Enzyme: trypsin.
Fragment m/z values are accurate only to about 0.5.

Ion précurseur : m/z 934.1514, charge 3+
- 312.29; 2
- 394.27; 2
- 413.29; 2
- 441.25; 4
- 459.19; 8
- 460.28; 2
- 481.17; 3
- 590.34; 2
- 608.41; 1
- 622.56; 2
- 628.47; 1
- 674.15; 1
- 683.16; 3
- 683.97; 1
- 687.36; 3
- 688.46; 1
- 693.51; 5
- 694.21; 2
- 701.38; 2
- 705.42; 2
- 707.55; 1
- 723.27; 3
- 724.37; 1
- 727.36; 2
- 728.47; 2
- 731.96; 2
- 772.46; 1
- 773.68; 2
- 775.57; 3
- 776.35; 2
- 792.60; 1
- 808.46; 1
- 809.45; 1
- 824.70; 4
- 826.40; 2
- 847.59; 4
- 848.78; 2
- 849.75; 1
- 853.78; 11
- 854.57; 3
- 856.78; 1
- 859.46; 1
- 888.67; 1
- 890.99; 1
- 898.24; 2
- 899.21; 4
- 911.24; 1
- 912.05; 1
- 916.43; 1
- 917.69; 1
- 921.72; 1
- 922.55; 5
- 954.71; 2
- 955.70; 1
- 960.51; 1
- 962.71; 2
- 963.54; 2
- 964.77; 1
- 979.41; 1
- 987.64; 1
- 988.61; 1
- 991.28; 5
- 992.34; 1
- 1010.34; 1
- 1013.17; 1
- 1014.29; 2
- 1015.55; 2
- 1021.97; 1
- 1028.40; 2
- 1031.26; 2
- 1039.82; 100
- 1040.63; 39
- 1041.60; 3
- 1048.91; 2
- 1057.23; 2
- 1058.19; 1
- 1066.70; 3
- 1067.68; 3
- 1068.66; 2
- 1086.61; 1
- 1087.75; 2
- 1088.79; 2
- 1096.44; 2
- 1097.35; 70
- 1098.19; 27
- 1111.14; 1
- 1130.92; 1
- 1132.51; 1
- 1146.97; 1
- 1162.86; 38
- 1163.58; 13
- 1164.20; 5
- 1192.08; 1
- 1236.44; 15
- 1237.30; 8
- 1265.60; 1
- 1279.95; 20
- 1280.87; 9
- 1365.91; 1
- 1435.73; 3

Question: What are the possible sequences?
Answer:
1) ELSFMDPGQVLQLVIDKDAPSAVEAK - 0.99

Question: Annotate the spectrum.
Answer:
* 728.47 = y14^2
* 991.28 = y19^2
* 1039.82 = y20^2 +P
* 693.51 = y20^3
* 1097.35 = y21^2 +D
* 1162.86 = y22^2 +M
* 775.57 = y22^3
* 1236.44 = y23^2 +F
* 824.70 = y23^3
* 1279.95 = y24^2 +S
* 853.78 = y24^3
* 723.27 = b6
* 459.19 = b4-18
* 460.28 = b4-18+i
* 724.37 = b6+i

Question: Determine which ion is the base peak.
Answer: The peak at m/z 1039.82 is the ion y20^2, which here means the last 20 residues (PGQVLQLVIDKDAPSAVEAK), charge 2+.